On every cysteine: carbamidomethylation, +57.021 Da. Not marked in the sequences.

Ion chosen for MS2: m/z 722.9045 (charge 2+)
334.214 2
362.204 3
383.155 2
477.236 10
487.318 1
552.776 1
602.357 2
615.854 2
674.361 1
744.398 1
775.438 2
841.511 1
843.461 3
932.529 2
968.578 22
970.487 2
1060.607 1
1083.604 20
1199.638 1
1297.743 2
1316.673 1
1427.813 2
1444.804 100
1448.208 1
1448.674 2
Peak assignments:
y4 487.318
y5 +D 602.357
y9 968.578
y10 +D 1083.604
y11 +K[+86.0368] 1297.743
b2 +FK[+86.0368] 362.204
b3 +D 477.236
b6 +PGL 744.398
b7 +V 843.461
b10 +DQL 1199.638
a2 334.214
precursor 1444.804
Suggested sequence: FK[+86.0368]DPGLVDQLVK
Assignment confidence: 90%
Mods: hydroxyisobutyrylation on K2
Molecular formula: C67H109N15O20
Precursor mass error: -2.0 ppm
Matched intensity: 88%
Bonds covered: 7 of 11
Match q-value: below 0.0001
Species: Mus musculus
Observed mass: 1443.794 Da
Order taken from the database: P4-L6, Q9-L10, V11-K12

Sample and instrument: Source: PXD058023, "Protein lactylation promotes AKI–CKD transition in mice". Species sampled: Mus musculus. The sample: material: kidney. Digestion was done with trypsin. Recorded on timsTOF Pro. These are deconvoluted peaks, so an ion of higher charge, the precursor included, can appear at its 1+ m/z.